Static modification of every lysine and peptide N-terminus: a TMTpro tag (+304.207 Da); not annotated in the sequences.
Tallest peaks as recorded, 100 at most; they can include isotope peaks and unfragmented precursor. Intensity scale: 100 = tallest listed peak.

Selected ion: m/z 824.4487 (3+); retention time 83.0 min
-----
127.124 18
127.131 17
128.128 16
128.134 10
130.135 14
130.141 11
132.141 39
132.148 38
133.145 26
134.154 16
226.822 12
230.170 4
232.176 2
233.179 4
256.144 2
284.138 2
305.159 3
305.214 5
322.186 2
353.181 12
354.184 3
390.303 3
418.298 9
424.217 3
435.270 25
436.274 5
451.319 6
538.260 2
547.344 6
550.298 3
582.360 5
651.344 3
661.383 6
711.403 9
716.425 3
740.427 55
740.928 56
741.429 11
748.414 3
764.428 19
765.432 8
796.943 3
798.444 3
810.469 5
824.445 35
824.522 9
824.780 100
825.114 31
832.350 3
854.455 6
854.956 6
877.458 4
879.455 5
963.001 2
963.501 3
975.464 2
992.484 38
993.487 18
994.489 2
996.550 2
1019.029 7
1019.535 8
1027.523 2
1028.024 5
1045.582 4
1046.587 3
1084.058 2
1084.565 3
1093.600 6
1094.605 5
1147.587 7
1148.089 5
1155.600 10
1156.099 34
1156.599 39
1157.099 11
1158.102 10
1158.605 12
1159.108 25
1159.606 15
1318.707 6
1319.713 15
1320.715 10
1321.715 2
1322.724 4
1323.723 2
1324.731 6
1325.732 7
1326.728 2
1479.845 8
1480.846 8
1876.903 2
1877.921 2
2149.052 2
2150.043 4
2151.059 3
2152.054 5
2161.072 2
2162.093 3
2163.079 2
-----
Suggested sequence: LENSEDPAKDLTDIFR - confident, 99%
Monoisotopic mass: 2470.3201 Da | Error: +1.7 ppm | Intensity explained: 67% | Backbone bonds with an ion: 12 of 15
Ion assignments:
* 322.19 = y2
* 435.27 = y3
* 550.30 = y4
* 651.34 = y5
* 764.43 = y6
* 879.46 = y7
* 1479.85 = y10
* 740.43 = y10^2+
* 963.00 = y14^2+
* 1027.52 = y15^2+
* 418.30 = b1
* 547.34 = b2
* 661.38 = b3
* 748.41 = b4
* 877.46 = b5
* 992.48 = b6
* 796.94 = b9^2+
* 854.46 = b10^2+
* 1019.03 = b13^2+
* 305.16 = y2-NH3
* 975.46 = b6-NH3
* 390.30 = a1
* 824.45 = prec^3+
* 716.43 = int(DPAK)
* 305.21 = intact tag
* 127.12 = tag reporter
* 127.13 = tag reporter
* 128.13 = tag reporter
* 128.13 = tag reporter
* 130.14 = tag reporter
* 130.14 = tag reporter
* 132.14 = tag reporter
* 132.15 = tag reporter
* 133.15 = tag reporter
* 134.15 = tag reporter
* 436.27 = y3 13C
* 740.93 = y10^2+ 13C
* 741.43 = y10^2+ 13C2
* 765.43 = y6 13C
* 824.78 = prec^3+ 13C
* 825.11 = prec^3+ 13C2
* 854.96 = b10^2+ 13C
* 963.50 = y14^2+ 13C
* 993.49 = b6 13C
* 994.49 = b6 13C2
* 1019.54 = b13^2+ 13C
* 1028.02 = y15^2+ 13C
* 1480.85 = y10 13C

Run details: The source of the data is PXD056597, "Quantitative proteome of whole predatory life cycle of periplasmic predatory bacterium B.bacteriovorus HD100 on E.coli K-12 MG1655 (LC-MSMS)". The sample was prepared from Bdellovibrio bacteriovorus HD100. Recorded for this sample: strain: HD100 and K-12 MG1655; material: cell pellet; genotype: wild type; medium: Ca/HEPES buffer. Digested with trypsin. Which instrument? Orbitrap Fusion Lumos.